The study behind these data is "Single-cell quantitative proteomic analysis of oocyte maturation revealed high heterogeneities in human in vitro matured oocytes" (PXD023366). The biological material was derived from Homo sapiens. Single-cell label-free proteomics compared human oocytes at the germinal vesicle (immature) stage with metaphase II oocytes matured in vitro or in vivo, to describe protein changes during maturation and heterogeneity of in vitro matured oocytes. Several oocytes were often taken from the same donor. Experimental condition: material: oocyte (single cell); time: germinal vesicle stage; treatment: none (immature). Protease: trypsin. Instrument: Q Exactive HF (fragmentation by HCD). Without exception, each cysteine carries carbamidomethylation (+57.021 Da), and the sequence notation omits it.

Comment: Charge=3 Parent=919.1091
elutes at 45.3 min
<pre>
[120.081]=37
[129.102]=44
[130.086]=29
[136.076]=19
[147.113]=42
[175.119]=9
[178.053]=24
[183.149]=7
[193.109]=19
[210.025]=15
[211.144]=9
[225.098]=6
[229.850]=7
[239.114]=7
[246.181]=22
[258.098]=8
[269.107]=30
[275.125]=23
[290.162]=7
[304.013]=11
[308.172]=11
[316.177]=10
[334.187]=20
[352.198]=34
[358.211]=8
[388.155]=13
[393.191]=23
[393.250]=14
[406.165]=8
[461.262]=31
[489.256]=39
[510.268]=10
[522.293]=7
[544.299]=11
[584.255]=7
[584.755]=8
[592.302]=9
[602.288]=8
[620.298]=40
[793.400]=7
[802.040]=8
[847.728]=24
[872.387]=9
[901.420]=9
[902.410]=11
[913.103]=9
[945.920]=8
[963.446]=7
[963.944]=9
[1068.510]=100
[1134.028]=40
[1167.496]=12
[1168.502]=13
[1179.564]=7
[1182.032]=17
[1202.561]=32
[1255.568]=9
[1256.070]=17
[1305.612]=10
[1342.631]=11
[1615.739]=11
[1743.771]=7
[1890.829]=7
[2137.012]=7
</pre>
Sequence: LTHHMPLFYCLYENREEEFVK, probability 0.99
Modified residues: only the fixed ones; Molecular formula: C126H183N31O35S2; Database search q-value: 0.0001; From protein: NACHT, LRR and PYD domains-containing protein 11 (NLRP11, P59045); Position in protein: 539-559; Protein's organism: Homo sapiens
What each peak is:
* 120.08 = Imm-F
* 129.10 = y1-H2O
* 130.09 = y1-NH3
* 136.08 = Imm-Y
* 147.11 = y1
* 183.15 = PL-CO internal
* 211.14 = PL internal
* 239.11 = TH internal
* 246.18 = y2
* 269.11 = HM internal
* 275.13 = HH internal
* 334.19 = b3-H2O
* 352.20 = b3
* 358.21 = PLF internal
* 393.25 = y3
* 406.17 = HHM internal
* 461.26 = a4
* 489.26 = b4
* 522.29 = y4
* 584.26 = LFYC internal
* 592.30 = a5
* 602.29 = b5-H2O
* 620.30 = b5
* 802.04 = y18+++
* 847.73 = y19+++
* 901.42 = b14-H2O++
* 913.10 = p-H2O+++
* 963.45 = y14++
* 963.94 = y14++ 13C
* 1068.51 = y16++
* 1134.03 = y17++
* 1179.56 = y9
* 1182.03 = b18++
* 1202.56 = y18++
* 1255.57 = b19++
* 1256.07 = b19++ 13C
* 1342.63 = y10
* 1615.74 = y12